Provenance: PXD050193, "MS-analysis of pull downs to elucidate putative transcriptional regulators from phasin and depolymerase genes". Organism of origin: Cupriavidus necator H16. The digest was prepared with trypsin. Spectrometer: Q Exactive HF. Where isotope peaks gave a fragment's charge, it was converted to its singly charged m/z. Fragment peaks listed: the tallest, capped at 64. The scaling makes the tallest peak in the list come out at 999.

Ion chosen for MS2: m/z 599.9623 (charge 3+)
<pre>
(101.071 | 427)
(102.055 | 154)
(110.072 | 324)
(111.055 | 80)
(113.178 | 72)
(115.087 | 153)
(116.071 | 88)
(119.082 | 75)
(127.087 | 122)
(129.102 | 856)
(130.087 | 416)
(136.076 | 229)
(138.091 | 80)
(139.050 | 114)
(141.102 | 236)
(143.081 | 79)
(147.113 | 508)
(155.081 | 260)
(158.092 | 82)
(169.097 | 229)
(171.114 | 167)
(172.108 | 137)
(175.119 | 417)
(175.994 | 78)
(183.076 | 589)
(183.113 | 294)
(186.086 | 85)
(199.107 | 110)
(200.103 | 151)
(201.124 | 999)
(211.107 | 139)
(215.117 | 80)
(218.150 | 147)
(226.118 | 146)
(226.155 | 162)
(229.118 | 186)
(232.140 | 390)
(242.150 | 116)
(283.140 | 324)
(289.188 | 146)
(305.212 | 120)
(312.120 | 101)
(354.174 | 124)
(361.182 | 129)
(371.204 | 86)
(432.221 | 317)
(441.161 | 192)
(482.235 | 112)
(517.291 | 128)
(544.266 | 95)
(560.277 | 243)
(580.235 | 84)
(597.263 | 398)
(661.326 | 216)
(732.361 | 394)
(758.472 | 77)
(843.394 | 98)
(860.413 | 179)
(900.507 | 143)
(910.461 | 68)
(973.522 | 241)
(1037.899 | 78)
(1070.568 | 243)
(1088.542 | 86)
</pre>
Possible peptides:
1. EVPANAQDLQATQAEGR | secure
Theoretical neutral mass: 1796.8653 Da | Error: -0.1 ppm | Source protein: ABC-type transporter, periplasmic component (H16_B2502, Q0JY90) | Location: 140-156 | Taxon: Cupriavidus necator | Order not shown by the fragments: E1-V2, P3-Q7, D8-L9
Peak annotations: y1 175.119, y2 232.140, y3 361.182, y4 432.221, y5 560.277, y6 661.326, y7 732.361, y8 860.413, y10 1088.542, b2 229.118, y1-NH3 158.092, y2-NH3 215.117, y8-NH3 843.394, b2-H2O 211.107, a1 102.055, a2 201.124, internal-PAN 283.140, internal-PANA 354.174, internal-PANAQ 482.235, internal-PANAQD 597.263, immonium Q 101.071